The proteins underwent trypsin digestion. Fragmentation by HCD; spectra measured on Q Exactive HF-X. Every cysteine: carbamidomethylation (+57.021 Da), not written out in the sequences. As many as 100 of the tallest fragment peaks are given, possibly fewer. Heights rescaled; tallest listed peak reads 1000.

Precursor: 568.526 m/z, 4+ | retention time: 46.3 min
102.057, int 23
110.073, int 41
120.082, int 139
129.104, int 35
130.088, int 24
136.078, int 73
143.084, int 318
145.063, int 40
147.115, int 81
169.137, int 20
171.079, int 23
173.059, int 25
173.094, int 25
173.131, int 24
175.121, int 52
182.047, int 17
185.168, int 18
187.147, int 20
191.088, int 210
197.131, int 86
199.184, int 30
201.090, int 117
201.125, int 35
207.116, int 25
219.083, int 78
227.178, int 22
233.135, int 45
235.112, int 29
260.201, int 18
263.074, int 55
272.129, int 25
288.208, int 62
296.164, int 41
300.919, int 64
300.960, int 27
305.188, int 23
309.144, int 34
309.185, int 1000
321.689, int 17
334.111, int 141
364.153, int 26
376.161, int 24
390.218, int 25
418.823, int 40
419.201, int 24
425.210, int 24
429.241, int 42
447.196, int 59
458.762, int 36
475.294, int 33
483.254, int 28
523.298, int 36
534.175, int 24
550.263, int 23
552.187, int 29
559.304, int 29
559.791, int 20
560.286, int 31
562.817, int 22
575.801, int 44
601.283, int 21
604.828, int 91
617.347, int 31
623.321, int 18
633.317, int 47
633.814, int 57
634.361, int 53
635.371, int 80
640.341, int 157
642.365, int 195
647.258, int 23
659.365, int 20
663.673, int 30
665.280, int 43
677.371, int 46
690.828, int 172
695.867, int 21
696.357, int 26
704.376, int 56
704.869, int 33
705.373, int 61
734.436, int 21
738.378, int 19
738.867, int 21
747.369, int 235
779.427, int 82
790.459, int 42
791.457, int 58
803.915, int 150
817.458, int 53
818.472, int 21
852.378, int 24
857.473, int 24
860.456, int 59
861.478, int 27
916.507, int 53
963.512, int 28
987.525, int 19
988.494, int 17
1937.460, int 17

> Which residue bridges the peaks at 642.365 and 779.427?
Spacing 137.062 -> histidine (H), residue mass 137.059.

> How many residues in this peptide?
Residues: 19.

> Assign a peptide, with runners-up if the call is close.
SMADM[Oxidation]IIIDDYAHHPQEIR - fairly confident, 95%

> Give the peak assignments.
102.057 = imm. E, 110.073 = imm. H, 136.078 = imm. Y, 175.121 = y1, 191.088 = a2, 219.083 = b2, 288.208 = y2, 321.689 = y5²⁺, 334.111 = internal ADM[Oxidation], 376.161 = internal DM[Oxidation]I, 390.218 = y6²⁺, 447.196 = internal ADM[Oxidation]I, 534.175 = b5-H2O, 552.187 = b5, 575.801 = y9²⁺, 633.317 = y10²⁺, 633.814 = y10²⁺ M+1, 642.365 = y5, 647.258 = b6-H2O, 690.828 = y11²⁺, 747.369 = y12²⁺, 779.427 = y6, 803.915 = y13²⁺, 860.456 = y14²⁺, 987.525 = y8

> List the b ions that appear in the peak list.
b2 and b5.